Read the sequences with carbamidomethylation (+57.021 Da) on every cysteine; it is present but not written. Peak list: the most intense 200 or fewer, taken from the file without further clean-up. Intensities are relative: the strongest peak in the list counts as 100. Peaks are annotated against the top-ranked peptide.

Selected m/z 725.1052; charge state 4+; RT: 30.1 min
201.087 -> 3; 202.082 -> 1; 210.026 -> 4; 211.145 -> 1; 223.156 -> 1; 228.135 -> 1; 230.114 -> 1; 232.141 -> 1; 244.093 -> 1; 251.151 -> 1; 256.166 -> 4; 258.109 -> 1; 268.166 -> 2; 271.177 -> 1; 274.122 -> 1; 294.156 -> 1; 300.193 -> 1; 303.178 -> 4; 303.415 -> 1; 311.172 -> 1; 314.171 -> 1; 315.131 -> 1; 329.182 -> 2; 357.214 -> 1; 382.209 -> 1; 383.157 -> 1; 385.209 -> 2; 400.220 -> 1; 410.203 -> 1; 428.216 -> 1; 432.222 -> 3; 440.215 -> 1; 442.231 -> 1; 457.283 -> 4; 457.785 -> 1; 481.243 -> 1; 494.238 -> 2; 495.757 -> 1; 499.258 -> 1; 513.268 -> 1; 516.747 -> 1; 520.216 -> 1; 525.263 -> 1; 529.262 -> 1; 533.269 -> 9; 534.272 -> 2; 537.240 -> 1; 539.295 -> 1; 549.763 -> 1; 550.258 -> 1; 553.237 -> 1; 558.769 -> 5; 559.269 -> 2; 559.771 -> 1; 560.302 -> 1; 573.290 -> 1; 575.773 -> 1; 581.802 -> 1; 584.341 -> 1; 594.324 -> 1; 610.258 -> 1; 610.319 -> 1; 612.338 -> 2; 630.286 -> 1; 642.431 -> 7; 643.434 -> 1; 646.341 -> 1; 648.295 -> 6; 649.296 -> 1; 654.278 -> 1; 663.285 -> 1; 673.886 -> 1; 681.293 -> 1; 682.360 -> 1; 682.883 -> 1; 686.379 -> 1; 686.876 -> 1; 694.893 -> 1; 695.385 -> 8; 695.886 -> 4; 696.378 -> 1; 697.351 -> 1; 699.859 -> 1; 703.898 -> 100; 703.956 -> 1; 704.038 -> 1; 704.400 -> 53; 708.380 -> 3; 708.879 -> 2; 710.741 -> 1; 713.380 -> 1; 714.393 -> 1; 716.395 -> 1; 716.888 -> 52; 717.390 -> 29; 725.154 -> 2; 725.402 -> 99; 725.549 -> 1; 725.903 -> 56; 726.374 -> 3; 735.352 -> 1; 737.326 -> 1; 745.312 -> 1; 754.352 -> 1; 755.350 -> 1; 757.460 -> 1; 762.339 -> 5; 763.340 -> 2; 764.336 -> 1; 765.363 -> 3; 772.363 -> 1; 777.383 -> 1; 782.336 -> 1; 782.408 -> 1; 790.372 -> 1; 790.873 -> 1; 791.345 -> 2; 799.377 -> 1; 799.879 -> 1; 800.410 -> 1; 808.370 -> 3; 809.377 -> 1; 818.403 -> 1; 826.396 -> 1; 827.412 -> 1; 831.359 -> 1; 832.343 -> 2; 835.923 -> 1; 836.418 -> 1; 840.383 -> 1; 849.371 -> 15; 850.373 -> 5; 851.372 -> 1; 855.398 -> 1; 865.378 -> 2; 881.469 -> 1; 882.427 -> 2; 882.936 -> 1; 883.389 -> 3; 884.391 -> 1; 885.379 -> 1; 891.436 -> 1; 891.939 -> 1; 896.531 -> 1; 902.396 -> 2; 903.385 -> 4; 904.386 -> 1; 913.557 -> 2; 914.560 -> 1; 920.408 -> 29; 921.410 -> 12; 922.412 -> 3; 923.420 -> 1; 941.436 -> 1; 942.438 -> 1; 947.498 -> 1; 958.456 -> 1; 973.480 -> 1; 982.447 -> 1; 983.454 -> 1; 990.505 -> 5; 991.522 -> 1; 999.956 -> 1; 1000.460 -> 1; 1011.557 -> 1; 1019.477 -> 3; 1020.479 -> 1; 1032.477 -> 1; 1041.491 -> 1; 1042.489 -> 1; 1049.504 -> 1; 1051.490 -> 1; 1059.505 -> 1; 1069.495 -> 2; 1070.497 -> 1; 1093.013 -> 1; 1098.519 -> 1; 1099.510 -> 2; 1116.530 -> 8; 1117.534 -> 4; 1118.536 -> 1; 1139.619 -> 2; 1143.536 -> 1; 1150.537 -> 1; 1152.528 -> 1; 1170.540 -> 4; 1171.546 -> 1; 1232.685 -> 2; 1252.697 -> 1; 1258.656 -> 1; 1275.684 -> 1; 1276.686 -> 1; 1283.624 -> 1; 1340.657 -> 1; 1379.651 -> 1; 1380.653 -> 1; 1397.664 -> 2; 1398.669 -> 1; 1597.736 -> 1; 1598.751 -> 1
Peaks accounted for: 232.141 y2 +GR, 303.178 y3 +A, 432.222 y4 +E, 533.269 y5 +T, 648.295 y6 +D, 762.339 y7 +N, 849.371 y8 +S, 920.408 y9 +A, 1019.477 y10 +V, 1116.530 y11 +P, 558.769 y11 2+, 999.956 y20 2+, 1049.504 y21 2+ +V, 1093.013 y22 2+ +S, 1143.536 y23 2+ +T, 256.166 b3 +ALA, 385.209 b4 +E, 442.231 b5 +G, 612.338 b7 +GL, 713.380 b8 +T, 800.410 b9 +S, 827.412 b18 2+, 891.436 b19 2+ +Q, 630.286 y6-H2O, 745.312 y7-NH3, 831.359 y8-H2O, 832.343 y8-NH3, 902.396 y9-H2O, 903.385 y9-NH3, 1098.519 y11-H2O, 1099.510 y11-NH3, 549.763 y11-H2O 2+, 550.258 y11-NH3 2+, 481.243 b6-H2O, 594.324 b7-H2O, 782.408 b9-H2O, 881.469 b10-H2O, 818.403 b18-H2O 2+, 882.427 b19-H2O 2+, 357.214 a4, 584.341 a7, 228.135 int. GGL, 230.114 int. TAG, 244.093 int. EGG, 258.109 int. AEG, 268.166 int. PVA, 314.171 int. LAE, 315.131 int. AEGG, 329.182 int. GGLT, 534.272 y5 13C, 559.269 y11 2+ 13C, 559.771 y11 2+ 13C2, 649.296 y6 13C, 763.340 y7 13C, 764.336 y7 13C2, 850.373 y8 13C, 851.372 y8 13C2, 882.936 b19-H2O 2+ 13C, 891.939 b19 2+ 13C, 904.386 y9-NH3 13C, 921.410 y9 13C, 922.412 y9 13C2, 923.420 y9 13C3, 1000.460 y20 2+ 13C, 1020.479 y10 13C, 1117.534 y11 13C, 1118.536 y11 13C2
Suggested sequence: ALAEGGLTSVTTAGHADTQPVASNDTEAGR (prob. 0.99)
Modifications: none | Mass error: +4.1 ppm | Bonds covered: 18 of 29 | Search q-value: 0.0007 | Protein: Putative Outer membrane protein, OmpA/MotB family (NITINOP_3176, A0A0S4L0I5) | Species: Candidatus Nitrospira | Precursor neutral mass: 2896.392 Da | Residues whose order the peaks leave open: A1-A3, G6-L7, T11-T18, G29-R30

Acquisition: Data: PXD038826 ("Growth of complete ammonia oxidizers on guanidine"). This sample is of Candidatus Nitrospira inopinata origin. Cleaved with trypsin. Instrument: Q Exactive HF, HCD.